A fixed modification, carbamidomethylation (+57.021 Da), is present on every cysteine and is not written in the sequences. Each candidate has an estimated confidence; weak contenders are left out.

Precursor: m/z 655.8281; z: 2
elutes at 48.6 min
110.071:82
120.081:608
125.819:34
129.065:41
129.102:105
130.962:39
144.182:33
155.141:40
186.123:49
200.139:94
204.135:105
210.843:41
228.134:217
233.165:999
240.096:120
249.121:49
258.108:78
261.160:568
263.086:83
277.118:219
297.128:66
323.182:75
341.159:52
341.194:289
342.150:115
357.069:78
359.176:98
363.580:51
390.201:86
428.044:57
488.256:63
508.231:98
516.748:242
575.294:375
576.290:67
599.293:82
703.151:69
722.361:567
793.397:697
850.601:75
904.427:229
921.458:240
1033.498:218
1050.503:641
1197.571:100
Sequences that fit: {"LFEQAFSFHGK": 0.99}
Precursor error: -3.0 ppm; Share of listed intensity explained: 79%; Cleavages seen: 9 of 10; Neutral mass: 1309.642 Da
Fragment assignments: 233.17 [a2] | 793.40 [y7] | 1050.50 [y9] | 120.08 [imm. F] | 261.16 [b2] | 722.36 [y6] | 575.29 [y5] | 341.19 [y3] | 516.75 [y9-H2O^2] | 921.46 [y8] | 904.43 [y8-NH3] | 277.12 [internal-FE] | 240.10 [internal-EQ-H2O] | 129.10 [y1-H2O] | 204.14 [y2] | 1197.57 [y10] | 390.20 [b3] | 599.29 [y10^2] | 110.07 [imm. H] | 258.11 [internal-EQ] | 323.18 [y3-H2O] | 488.26 [y4] | 186.12 [y2-H2O]

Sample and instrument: The sample was prepared from Homo sapiens. Fragmentation | HCD.